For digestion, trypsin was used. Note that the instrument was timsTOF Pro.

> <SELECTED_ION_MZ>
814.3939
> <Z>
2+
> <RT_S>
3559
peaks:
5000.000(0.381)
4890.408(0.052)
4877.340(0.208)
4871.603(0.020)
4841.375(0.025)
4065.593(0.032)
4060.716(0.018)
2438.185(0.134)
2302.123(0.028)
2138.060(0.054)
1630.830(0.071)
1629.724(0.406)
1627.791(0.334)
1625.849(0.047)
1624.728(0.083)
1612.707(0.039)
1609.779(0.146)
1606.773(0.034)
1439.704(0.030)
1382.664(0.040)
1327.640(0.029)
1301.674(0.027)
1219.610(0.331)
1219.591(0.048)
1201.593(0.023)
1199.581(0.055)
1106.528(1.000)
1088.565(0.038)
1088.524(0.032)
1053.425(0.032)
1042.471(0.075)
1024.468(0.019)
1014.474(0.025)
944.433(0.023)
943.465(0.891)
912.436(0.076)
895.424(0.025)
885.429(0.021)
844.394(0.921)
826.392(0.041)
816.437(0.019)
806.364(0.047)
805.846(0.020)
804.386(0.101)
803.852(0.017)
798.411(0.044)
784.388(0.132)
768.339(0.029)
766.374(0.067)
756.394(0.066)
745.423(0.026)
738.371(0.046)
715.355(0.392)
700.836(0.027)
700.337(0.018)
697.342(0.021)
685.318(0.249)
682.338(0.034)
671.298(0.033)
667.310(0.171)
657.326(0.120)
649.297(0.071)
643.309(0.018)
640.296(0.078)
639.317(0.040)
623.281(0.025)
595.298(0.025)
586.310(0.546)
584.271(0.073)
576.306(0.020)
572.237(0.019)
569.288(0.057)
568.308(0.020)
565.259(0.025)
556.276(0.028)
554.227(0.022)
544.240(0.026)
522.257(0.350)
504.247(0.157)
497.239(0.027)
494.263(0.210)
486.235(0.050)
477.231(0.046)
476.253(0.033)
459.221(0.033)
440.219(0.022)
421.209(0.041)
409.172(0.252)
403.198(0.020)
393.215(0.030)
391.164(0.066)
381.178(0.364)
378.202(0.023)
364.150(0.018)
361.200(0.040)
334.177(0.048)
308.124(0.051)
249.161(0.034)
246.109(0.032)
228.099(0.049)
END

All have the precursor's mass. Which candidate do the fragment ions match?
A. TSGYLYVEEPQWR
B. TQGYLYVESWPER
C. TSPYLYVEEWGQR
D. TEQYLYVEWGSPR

Option A.

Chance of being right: 99%
Ion assignments: 1106.528: y8, 844.394: y6, 943.465: y7, 586.310: y4, 715.355: y5, 381.178: a4, 522.257: b5, 1219.610: y9, 409.172: b4, 685.318: b6, 494.263: a5, 667.310: b6-H2O, 504.247: b5-H2O, 784.388: b7, 657.326: a6, 1042.471: b9, 766.374: b7-H2O, 756.394: a7, 391.164: b4-H2O, 569.288: y4-NH3, 308.124: internal-SGY, 228.099: b3-H2O, 334.177: internal-GYL, 421.209: internal-SGYL, 826.392: y6-H2O, 361.200: y2, 1382.664: y10, 246.109: b3, 1088.524: y8-H2O, 1439.704: y11, 497.239: internal-GYLY, 895.424: b8-H2O, 1014.474: a9, 1201.593: y9-H2O, 440.219: internal-YLY, 697.342: y5-H2O, 1024.468: b9-H2O